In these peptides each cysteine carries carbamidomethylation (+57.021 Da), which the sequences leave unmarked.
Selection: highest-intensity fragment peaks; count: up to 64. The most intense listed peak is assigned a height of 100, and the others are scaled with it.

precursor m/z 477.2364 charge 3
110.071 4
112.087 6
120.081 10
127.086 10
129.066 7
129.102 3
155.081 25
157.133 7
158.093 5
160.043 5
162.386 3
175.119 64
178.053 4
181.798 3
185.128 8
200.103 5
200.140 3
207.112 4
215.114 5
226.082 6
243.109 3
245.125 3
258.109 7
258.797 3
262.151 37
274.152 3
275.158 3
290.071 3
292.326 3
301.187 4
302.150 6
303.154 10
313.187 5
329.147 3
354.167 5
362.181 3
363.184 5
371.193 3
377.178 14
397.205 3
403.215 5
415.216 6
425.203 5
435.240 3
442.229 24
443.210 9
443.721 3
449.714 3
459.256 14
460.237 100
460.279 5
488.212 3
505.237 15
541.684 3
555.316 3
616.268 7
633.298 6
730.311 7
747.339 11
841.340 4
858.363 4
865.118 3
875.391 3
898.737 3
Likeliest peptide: LAQELQNQQDSR, 99%
Mods: none
Theoretical neutral mass: 1428.6957 Da
Precursor error: -5.8 ppm
Bonds covered: 10 of 11
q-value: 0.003
Residues whose order the peaks leave open: L1-A2
Marked peaks: y1 at 175.119, y2 at 262.151, b4 at 442.229, y4 at 505.237, y3 at 377.178, y6 at 747.339, b2 at 185.128, y6-NH3 at 730.311, y5-NH3 at 616.268, a2 at 157.133, int(QE) at 258.109, imm. R-NH3 at 112.087, y5 at 633.298, y1-NH3 at 158.093, int(QN-CO) at 215.114, b3 at 313.187, int(AQ) at 200.103, b4-NH3 at 425.203, y7-NH3 at 858.363, y4-NH3 at 488.212, b5 at 555.316, int(QN) at 243.109, int(QEL) at 371.193, y7 at 875.391, y2-NH3 at 245.125, int(AQE) at 329.147

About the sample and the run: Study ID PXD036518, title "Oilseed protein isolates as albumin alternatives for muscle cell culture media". Conditions of this sample: organism: Brassica napus; material: rapeseed protein isolate; extract: alkaline extraction, acid precipitation, soluble at pH 7.2, ultrafiltration 3 kDa. The digesting enzyme was trypsin. The peptide ions were fragmented by HCD; the mass spectrometer was Orbitrap Exploris 480.